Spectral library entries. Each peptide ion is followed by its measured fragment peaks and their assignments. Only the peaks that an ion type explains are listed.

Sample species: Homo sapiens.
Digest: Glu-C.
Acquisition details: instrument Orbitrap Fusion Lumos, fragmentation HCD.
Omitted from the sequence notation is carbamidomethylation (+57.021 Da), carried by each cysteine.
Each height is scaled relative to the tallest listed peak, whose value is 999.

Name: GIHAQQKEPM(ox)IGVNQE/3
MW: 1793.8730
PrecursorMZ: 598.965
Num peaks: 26
102.055 223 Imm-E
110.071 252 Imm-H
130.050 361 y1-H2O
148.061 717 y1
243.109 150 int NQ
245.096 305 int PM(ox)
258.109 432 y2-H2O
259.093 463 y2-NH3
276.120 109 y2
290.162 151 b3-H2O
308.172 412 b3
358.179 109 int PM(ox)I
373.136 153 y3-NH3
379.210 288 b4
495.260 172 b9++
507.268 284 b5
568.781 999 b10++
625.323 481 b11++
635.328 298 b6
644.828 140 b12-H2O++
653.834 999 b12++
703.368 633 b13++
760.387 314 b14++
815.906 128 b15-NH3++
874.454 186 b8-H2O
892.464 330 b8
Confidence in the match: near certain, 99%

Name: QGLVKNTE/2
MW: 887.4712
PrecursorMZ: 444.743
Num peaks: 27
84.045 387 Imm-E-H2O
84.081 999 Imm-K-NH3
86.097 625 Imm-L/I
101.071 192 a1
102.055 297 Imm-E
130.050 234 y1-H2O
148.061 588 y1
168.077 183 b2-H2O
169.061 117 b2-NH3
186.088 123 b2
231.098 123 y2-H2O
249.108 261 y2
281.161 187 b3-H2O
282.145 135 b3-NH3
299.172 175 b3
311.687 113 b6-H2O++
344.194 82 int KNT
345.141 135 y3-H2O
362.211 103 b7-H2O++
380.230 281 b4-H2O
435.738 579 parent-H2O++
473.236 111 y4-H2O
474.220 117 y4-NH3
491.246 532 y4
508.325 167 b5-H2O
590.314 221 y5
623.352 172 b6-NH3
Confidence in the match: near certain, 99%

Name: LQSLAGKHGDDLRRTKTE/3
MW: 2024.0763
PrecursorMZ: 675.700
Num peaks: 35
214.155 11 a2
225.124 65 b2-NH3
242.150 169 b2
311.172 44 b3-H2O
329.183 65 b3
400.220 29 int QSLA
424.256 15 b4-H2O
443.760 11 y7-NH3++
452.273 264 y7++
509.787 60 y8++
566.310 13 y15+++
595.320 90 y16+++
595.811 25 y10++
638.006 67 y17+++
655.827 10 y11-NH3++
669.697 66 parent-H2O+++
670.030 88 parent-NH3+++
728.388 31 y12++
756.898 204 y13++
783.413 12 y14-H2O++
783.908 20 y14-NH3++
792.417 306 y14++
817.469 10 b8-H2O
840.449 14 y15-NH3++
848.959 152 y15++
883.470 67 y16-H2O++
883.966 95 y16-NH3++
892.475 999 y16++
903.537 17 y7
947.499 15 y17-H2O++
947.993 68 y17-NH3++
956.504 71 y17++
1007.527 17 b10
1018.564 23 y8
1122.554 65 b11
Confidence in the match: near certain, 99%

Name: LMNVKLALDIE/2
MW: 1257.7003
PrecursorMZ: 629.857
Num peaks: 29
102.055 146 Imm-E
104.053 60 Imm-M
130.050 220 y1-H2O
148.060 888 y1
157.134 63 int LA-CO
185.129 54 int LA
186.124 61 int NV-CO
201.123 250 int LD-CO
214.119 58 int NV
217.137 725 a2
229.118 179 int LD
245.132 239 b2
261.145 383 y2
298.213 69 int LAL
300.155 65 int ALD
359.175 281 b3
413.240 71 int LALD
426.307 57 int KLAL
430.249 105 a4
455.299 74 int NVKL
458.244 187 b4
586.336 56 b5
699.422 196 b6
770.460 267 b7
801.473 121 y7
883.543 159 b8
998.570 999 b9
1014.582 235 y9
1111.647 80 b10
Confidence in the match: near certain, 99%